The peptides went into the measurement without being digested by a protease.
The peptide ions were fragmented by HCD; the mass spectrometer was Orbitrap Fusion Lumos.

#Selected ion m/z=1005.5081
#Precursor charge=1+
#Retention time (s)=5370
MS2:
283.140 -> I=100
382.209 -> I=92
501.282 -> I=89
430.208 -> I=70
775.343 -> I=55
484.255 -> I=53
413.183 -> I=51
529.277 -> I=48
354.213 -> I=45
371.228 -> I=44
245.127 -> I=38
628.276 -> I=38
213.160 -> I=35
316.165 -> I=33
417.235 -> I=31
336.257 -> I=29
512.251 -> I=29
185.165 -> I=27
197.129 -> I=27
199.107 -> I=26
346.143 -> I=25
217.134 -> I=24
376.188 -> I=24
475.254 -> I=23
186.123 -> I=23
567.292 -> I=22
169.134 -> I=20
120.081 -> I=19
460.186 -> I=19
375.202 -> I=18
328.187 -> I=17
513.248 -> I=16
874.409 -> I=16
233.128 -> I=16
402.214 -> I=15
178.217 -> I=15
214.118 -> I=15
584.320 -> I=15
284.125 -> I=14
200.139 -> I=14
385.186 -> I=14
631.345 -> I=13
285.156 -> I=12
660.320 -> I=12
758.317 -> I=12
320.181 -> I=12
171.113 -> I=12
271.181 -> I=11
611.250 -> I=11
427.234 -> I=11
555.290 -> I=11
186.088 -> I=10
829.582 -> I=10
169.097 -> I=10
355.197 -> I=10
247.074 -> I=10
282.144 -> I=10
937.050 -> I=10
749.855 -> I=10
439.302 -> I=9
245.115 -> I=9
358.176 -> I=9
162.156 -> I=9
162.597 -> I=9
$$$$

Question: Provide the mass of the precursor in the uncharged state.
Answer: The m/z less the proton mass (1.00728), all multiplied by 1, is 1004.501 Da.

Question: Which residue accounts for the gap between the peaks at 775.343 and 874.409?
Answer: The separation is 99.066, consistent with valine (V) at residue mass 99.068.

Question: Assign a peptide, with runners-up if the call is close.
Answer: FPANVMDVI
Match confidence: 99%
Runners-up: -

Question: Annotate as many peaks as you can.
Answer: 245.127 b2 | 316.165 b3 | 430.208 b4 | 529.277 b5 | 660.320 b6 | 775.343 b7 | 874.409 b8 | 213.160 y2-H2O | 328.187 y3-H2O | 413.183 b4-NH3 | 512.251 b5-NH3 | 758.317 b7-NH3 | 217.134 a2 | 402.214 a4 | 501.282 a5 | 283.140 int. PAN | 285.156 int. ANV | 346.143 int. VMD | 382.209 int. PANV | 460.186 int. NVMD | 513.248 int. PANVM | 628.276 int. PANVMD | 120.081 F immonium

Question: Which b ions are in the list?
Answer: b2, b3, b4, b5, b6, b7 and b8.